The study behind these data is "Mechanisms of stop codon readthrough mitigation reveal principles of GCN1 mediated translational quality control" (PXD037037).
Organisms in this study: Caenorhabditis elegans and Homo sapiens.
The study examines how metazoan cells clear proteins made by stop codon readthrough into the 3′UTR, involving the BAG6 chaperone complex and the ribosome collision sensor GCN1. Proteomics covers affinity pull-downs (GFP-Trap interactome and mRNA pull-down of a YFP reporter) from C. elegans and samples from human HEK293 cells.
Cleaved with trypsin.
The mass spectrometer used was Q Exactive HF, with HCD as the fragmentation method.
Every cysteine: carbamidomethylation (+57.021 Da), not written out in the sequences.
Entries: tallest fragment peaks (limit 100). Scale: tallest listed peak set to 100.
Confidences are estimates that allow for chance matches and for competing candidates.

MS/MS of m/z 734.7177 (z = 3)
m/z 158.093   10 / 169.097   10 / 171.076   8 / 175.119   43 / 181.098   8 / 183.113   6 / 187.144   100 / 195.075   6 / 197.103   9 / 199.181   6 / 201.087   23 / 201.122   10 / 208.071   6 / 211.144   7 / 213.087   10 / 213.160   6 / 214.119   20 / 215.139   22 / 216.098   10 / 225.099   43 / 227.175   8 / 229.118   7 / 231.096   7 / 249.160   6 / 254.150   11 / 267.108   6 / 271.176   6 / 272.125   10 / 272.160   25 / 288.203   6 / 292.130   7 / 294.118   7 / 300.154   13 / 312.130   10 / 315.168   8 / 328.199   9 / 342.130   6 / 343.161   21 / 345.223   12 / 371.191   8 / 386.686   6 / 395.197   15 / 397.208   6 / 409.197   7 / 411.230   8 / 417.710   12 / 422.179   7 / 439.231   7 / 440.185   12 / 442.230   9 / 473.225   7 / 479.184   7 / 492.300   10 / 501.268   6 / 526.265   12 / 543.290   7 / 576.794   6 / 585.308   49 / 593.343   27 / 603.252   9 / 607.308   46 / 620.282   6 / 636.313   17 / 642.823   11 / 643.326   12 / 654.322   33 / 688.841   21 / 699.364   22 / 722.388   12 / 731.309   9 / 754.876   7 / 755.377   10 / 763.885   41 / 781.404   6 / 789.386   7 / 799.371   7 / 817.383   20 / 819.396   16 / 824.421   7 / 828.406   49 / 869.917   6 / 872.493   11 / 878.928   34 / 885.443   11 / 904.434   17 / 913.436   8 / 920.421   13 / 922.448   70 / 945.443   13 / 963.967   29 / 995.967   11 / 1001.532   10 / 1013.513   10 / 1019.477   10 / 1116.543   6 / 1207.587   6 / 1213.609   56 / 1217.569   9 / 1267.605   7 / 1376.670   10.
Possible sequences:
1) AAAEVLSALYPDEHPHNVLR - 99%
Monoisotopic mass: 2201.1229 Da
Mass error: +3.8 ppm
Matched intensity: 19%
Backbone bonds with an ion: 10 of 19
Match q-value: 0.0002
Species: Caenorhabditis elegans
Residues the ladder does not order: S7-L9, P11-D12, H14-V18
Assignments:
m/z 1213.609: y10
m/z 607.308: y10 2+
m/z 175.119: y1
m/z 343.161: b4
m/z 688.841: y11 2+
m/z 214.119: b3
m/z 872.493: y7
m/z 158.093: y1-NH3
m/z 1376.670: y11
m/z 1001.532: y8
m/z 442.230: b5
m/z 315.168: a4
m/z 824.421: y14 2+
m/z 288.203: y2
m/z 501.268: y8 2+
m/z 271.176: y2-NH3